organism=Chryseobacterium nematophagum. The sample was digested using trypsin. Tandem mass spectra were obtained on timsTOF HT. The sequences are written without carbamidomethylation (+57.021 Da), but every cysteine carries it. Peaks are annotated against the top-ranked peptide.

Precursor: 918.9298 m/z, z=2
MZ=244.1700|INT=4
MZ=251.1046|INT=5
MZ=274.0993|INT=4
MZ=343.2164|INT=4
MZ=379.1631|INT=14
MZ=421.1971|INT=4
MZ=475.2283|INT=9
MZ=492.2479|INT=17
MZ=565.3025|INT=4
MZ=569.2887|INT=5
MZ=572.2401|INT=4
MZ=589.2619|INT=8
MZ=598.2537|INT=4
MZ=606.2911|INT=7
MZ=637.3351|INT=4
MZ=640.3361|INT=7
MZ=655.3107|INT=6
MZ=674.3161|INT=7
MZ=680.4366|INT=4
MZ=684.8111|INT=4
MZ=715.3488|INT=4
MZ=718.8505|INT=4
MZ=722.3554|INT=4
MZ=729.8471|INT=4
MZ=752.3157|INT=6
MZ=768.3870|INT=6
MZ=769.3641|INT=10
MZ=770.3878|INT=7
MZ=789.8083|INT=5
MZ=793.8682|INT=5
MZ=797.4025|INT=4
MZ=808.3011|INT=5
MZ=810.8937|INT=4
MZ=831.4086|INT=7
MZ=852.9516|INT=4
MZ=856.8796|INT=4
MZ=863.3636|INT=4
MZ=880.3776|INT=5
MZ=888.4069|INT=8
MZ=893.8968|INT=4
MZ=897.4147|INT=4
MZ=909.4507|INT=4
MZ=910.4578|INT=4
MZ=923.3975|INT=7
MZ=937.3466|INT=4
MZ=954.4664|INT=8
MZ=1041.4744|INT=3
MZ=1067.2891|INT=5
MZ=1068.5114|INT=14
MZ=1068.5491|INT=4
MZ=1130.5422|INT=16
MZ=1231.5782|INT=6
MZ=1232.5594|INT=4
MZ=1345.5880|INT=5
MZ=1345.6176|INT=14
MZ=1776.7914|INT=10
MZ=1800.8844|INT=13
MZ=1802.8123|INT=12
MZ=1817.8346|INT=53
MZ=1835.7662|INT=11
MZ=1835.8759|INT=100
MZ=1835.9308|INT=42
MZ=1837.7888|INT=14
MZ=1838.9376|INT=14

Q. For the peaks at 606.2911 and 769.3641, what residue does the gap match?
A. The interval measures 163.0730 and matches tyrosine (Y), residue mass 163.0633.

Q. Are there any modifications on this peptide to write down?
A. No modification to report.

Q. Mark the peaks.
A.
569.29,y5
640.34,y6
768.39,y7
954.47,y8
1068.51,y9
1231.58,y10
1345.62,y11
729.85,y12 2+
379.16,b3
492.25,b4
606.29,b5
769.36,b6
589.26,b5-NH3
752.32,b6-NH3

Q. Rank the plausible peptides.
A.
1. QSYINYNWQAGTTYK, firm, 99%

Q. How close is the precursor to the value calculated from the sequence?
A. Referenced to the computed m/z of 918.9312, the error is -1.5 ppm.

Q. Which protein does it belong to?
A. DUF3472 domain-containing protein (D1632_14290, A0A3M7LB49), residues 307 to 321; the same sequence is also encoded elsewhere (other genes: 1).

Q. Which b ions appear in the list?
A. b3, b4, b5 and b6.

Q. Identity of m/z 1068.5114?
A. You are looking at y9 at m/z 1068.5114, which corresponds to the last 9 residues (NWQAGTTYK), charge 1+.